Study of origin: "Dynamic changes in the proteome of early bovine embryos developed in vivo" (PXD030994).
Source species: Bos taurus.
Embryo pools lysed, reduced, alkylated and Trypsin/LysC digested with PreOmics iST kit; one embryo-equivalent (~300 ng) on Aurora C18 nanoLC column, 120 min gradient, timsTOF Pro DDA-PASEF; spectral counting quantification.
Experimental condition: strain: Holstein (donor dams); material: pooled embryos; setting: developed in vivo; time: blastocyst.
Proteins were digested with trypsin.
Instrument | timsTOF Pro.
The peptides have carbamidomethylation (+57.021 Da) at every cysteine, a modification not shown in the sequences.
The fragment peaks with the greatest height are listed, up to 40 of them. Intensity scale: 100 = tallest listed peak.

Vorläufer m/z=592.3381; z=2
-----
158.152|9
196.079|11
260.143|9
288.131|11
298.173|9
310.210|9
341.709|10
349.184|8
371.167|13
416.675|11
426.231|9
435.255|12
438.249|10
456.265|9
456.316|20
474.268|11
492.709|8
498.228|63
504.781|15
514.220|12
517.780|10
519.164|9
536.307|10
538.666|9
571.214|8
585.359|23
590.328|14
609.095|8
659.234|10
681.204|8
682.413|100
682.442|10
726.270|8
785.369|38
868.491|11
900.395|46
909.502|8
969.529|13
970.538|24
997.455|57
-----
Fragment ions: 456.316: y4 | 585.359: y5 | 682.413: y6 | 341.709: y6++ | 868.491: y7 | 969.529: y8 | 426.231: y7-NH3++ | 298.173: b3-H2O | 310.210: PIV internal | 536.307: PEPIV internal
First choice: ITTWPEPIVK
P(correct): 99%
Runners-up: none
Modified residues: none; Formula: C57H90N12O15; Precursor mass error: -2.7 ppm; Intensity explained: 31%; Bond coverage: 5 of 9; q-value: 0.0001; Protein match: Phosphatidylethanolamine binding protein 4 (PEBP4, A0A3Q1LH52)